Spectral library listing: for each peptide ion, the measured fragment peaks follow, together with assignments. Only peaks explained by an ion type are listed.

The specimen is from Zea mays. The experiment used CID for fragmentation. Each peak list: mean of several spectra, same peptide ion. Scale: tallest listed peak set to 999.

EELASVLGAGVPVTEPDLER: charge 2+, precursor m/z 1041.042
443.207	105	b4
512.227	99	b5-H2O
530.240	121	b5
611.294	339	b6-H2O
629.311	593	b6
724.377	166	b7-H2O
742.387	374	b7
758.359	128	y6
781.397	153	b8-H2O
799.409	153	b8
852.432	162	b9-H2O
859.402	166	y7
870.443	267	b9
909.457	86	b10-H2O
927.466	226	b10
998.538	92	a11
1008.523	131	b11-H2O
1026.533	512	b11
1032.516	153	precursor-NH3^2
1055.523	999	y9
1154.592	94	y10
1211.611	238	y11
1282.646	80	y12
1339.670	194	y13
1452.747	89	b15
How sure: 99%

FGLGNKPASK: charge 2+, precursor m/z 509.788
205.093	42	b2
234.140	57	y2
300.161	27	int GNK
305.177	40	y3
318.175	36	b3
342.171	28	int GLGN
351.194	49	y7^2
375.195	29	b4
384.217	62	y4-H2O
402.227	431	y4
407.735	157	y8^2
436.246	256	y9^2
472.211	31	b5-NH3
489.238	36	b5
500.773	63	precursor-H2O^2
501.269	84	precursor-NH3^2
512.310	31	y5-H2O
530.321	157	y5
600.306	32	b6-NH3
617.331	57	b6
626.351	20	y6-H2O
627.339	28	y6-NH3
644.362	179	y6
683.372	89	y7-H2O
684.361	100	y7-NH3
701.383	999	y7
714.383	26	b7
757.423	20	a8
768.392	22	b8-NH3
785.418	80	b8
796.455	29	y8-H2O
797.444	36	y8-NH3
814.466	285	y8
853.476	49	y9-H2O
871.486	519	y9
How sure: 99%

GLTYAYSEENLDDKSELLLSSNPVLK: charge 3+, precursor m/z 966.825
272.155	134	b3
417.206	148	b4-H2O
435.216	95	b4
456.311	210	y4
478.259	155	a5
488.243	170	b5-H2O
506.253	264	b5
570.352	207	y5
651.304	115	b6-H2O
657.383	471	y6
669.314	180	b6
744.414	999	y7
756.346	77	b7
857.497	766	y8
908.388	157	b16^2
960.808	120	precursor-H2O^3
964.929	220	b17^2
970.580	296	y9
1007.526	112	y18^2
1012.965	83	b18-NH3^2
1021.470	273	b18^2
1072.043	125	y19^2
1078.011	218	b19^2
1083.661	111	y10
1115.561	301	y20^2
1197.092	316	y21^2
1232.612	222	y22^2
1314.143	101	y23^2
How sure: 99%

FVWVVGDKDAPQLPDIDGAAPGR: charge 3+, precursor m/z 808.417
329.187	71	y3
400.221	69	y4
433.218	152	b3
484.736	445	y10^2
528.280	116	y6
532.284	234	b4
541.279	144	y11^2
631.349	143	b5
643.305	264	y7
653.831	155	y13^2
654.334	160	y13^2 isotope
671.831	388	b12^2
719.364	50	b13-H2O^2
726.361	78	y21^3
728.374	331	b13^2
756.389	139	y8
825.401	109	b15-H2O^2
834.417	72	b15^2
871.414	97	y9
890.948	78	b16^2
896.933	269	y18^2
946.466	140	y19^2
968.466	999	y10
996.003	111	y20^2
1081.550	75	y11
1089.037	73	y21^2
1089.534	124	y21^2 isotope
1117.551	127	b10
1342.661	69	b12
1455.741	72	b13
How sure: 99%

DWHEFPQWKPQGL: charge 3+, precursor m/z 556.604
283.134	54	int PQG
364.698	48	y6^2
396.215	61	y4-H2O
397.204	146	y4-NH3
406.672	57	b6^2
411.231	46	int KPQG
414.170	46	int HEF
414.226	191	y4
439.167	141	b3
462.183	73	b7-NH3^2
477.255	57	y8^2
540.205	41	a4
542.316	161	y5
568.206	417	b4
687.273	35	a5
697.268	101	b5-H2O
715.272	999	b5
728.403	189	y6
765.403	44	int PQWKPQ
768.847	63	b12^2
812.324	81	b6
856.459	143	y7
940.383	121	b7
1229.627	33	y10
1254.564	54	b9
How sure: 99%

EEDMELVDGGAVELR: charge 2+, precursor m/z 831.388
356.103	107	b3-H2O
374.113	168	b3
417.240	117	y3
487.142	132	b4-H2O
505.152	130	b4
516.306	90	y4
587.341	161	y5
616.182	210	b5-H2O
634.193	336	b5
644.363	112	y6
701.384	428	y7
719.282	92	a6
729.265	151	b6-H2O
747.276	351	b6
816.409	999	y8
828.333	96	b7-H2O
846.344	193	b7
915.477	677	y9
1028.560	387	y10
1157.601	160	y11
How sure: 99%